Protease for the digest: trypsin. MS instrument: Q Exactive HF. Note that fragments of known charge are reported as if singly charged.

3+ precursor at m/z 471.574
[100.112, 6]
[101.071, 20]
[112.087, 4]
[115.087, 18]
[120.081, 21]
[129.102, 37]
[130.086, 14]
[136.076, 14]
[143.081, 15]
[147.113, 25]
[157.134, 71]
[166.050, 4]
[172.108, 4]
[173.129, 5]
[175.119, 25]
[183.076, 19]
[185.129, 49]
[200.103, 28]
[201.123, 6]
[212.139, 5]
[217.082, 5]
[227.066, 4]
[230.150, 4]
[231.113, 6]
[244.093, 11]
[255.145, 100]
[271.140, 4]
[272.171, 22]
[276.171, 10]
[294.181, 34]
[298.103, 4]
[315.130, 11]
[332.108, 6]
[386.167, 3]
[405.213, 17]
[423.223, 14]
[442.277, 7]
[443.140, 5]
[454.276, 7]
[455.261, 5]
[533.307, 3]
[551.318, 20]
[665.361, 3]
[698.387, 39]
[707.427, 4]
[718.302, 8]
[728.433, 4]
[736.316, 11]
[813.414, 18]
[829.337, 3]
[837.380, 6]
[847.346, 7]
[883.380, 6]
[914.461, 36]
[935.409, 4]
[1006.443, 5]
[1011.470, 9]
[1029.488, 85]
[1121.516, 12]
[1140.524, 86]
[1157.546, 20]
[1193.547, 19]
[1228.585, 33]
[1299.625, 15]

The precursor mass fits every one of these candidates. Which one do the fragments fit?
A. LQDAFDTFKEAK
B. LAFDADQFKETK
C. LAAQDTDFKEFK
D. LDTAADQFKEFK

Best fit: C

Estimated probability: 99%
Annotated peaks: 1140.524 [y9-NH3], 1029.488 [y8], 157.134 [a2], 185.129 [b2], 698.387 [y5], 129.102 [y1-H2O], 914.461 [y7], 294.181 [y2], 1228.585 [y10], 200.103 [internal AQ], 147.113 [y1], 120.081 [immonium F], 551.318 [y4], 101.071 [immonium Q], 1157.546 [y9], 813.414 [y6], 115.087 [internal AA-CO], 405.213 [y3-H2O], 1299.625 [y11], 143.081 [internal AA], 423.223 [y3], 130.086 [y1-NH3], 244.093 [internal QD], 315.130 [internal AQD], 276.171 [y2-H2O], 1011.470 [y8-H2O], 332.108 [internal DTD], 217.082 [internal DT], 172.108 [internal AQ-CO], 271.140 [internal AAQ], 386.167 [internal AAQD], 533.307 [y4-H2O]